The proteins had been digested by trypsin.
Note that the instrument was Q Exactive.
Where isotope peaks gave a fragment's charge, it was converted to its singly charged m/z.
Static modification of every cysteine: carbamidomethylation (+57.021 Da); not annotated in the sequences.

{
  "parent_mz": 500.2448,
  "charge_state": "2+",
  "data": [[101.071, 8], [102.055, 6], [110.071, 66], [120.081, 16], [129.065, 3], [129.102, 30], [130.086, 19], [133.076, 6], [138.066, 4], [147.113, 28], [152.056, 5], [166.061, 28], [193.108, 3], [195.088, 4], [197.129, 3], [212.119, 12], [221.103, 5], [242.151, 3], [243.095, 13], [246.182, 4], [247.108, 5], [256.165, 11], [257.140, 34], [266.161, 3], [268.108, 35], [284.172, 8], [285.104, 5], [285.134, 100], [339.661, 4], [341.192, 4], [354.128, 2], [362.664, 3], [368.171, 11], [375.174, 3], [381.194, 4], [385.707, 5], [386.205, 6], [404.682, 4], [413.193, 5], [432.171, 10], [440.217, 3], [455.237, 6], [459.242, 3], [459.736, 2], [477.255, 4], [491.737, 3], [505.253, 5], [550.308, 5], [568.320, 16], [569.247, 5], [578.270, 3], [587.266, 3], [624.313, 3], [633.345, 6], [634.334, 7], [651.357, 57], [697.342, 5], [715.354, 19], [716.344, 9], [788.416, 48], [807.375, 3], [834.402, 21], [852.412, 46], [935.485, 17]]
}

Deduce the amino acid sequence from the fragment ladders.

Precursor: m/z 500.2448; charge: 2+; neutral mass: 998.475 Da.

From the C-terminus, the y series, with water plus one proton (19.018) as its origin:
y1 147.113: +128.095 = K
y2 284.172: +137.059 = H
y3 341.192: +57.020 = G
y4 455.237: +114.045 = N
y5 568.320: +113.083 = L/I
y6 715.354: +147.034 = M(+15.99)
y7 852.412: +137.058 = H
Last y -> MH+ (whole peptide): 147.07 = F

In the b series, reading runs from the N-terminus and begins at a proton (1.007):
b2 285.134: +284.127 = a gap (could be F + H, in either order)
b3 432.171: +147.037 = M(+15.99)

The spectrum matches FHM(ox)INGHK, whose calculated mass is 998.476 Da. The mass differences alone cannot distinguish L from I.

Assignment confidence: 99%
Marked peaks: 110.07 = imm. H | 120.08 = imm. F | 129.10 = y1-H2O | 130.09 = y1-NH3 | 147.11 = y1 | 195.09 = internal GH | 257.14 = a2 | 266.16 = y2-H2O | 284.17 = y2 | 285.10 = internal HM(ox) | 285.13 = b2 | 341.19 = y3 | 368.17 = b3-CH4SO | 432.17 = b3 | 455.24 = y4 | 491.74 = parent-NH3²⁺ | 568.32 = y5 | 651.36 = y6-CH4SO | 715.35 = y6 | 788.42 = y7-CH4SO | 852.41 = y7